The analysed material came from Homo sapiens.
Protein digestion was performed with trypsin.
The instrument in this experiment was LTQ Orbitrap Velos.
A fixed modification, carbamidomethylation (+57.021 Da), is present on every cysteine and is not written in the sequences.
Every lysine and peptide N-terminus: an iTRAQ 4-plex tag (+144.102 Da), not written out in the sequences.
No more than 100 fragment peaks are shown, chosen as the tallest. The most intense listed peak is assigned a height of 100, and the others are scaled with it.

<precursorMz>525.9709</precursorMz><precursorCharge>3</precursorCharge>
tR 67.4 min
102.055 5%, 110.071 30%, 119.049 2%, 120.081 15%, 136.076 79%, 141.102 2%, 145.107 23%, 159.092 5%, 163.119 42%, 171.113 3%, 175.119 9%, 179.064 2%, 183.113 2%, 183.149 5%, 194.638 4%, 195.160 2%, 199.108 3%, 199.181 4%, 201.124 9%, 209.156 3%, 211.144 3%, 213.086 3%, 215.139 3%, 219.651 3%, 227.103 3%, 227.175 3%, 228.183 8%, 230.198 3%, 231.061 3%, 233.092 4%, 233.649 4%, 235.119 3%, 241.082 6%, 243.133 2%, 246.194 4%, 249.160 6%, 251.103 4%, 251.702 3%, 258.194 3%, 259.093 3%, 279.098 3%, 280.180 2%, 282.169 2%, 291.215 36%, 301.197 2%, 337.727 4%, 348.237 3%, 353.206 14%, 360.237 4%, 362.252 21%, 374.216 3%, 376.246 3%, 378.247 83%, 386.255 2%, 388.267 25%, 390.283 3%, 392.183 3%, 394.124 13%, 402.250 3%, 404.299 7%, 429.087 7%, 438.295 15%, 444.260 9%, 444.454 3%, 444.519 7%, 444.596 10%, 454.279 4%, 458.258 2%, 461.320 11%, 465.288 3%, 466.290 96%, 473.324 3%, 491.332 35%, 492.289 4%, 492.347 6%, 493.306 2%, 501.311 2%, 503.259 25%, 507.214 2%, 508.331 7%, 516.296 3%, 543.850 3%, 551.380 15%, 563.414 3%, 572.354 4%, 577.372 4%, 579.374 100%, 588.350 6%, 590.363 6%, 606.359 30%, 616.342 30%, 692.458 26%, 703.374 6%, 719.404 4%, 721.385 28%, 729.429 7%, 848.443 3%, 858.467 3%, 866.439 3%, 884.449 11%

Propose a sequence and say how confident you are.
HALIIYDDLSK
Confidence: very high, 99%

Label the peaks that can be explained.
579.374 b4 | 466.290 b3 | 378.247 y2 | 136.076 imm Y | 291.215 y1 | 491.332 y3 | 606.359 y4 | 110.071 imm H | 721.385 y5 | 692.458 b5 | 551.380 a4 | 438.295 a3 | 353.206 b2 | 394.124 int. YDD | 884.449 y6 | 201.124 int. LS | 703.374 y5-H2O | 588.350 y4-H2O | 251.103 int. YD-CO | 360.237 y2-H2O | 199.181 int. LI-CO | 233.649 b3++ | 337.727 b5-H2O++ | 866.439 y6-H2O | 279.098 int. YD | 392.183 int. IYD | 473.324 y3-H2O | 227.175 int. LI | 231.061 int. DD | 183.113 int. LS-H2O | 282.169 b1

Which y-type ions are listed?
y1, y2, y3, y4, y5 and y6.

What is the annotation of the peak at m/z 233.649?
Identity of m/z 233.649: b3++ - the first 3 residues (HAL), charge 2+.

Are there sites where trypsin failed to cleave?
Zero missed sites.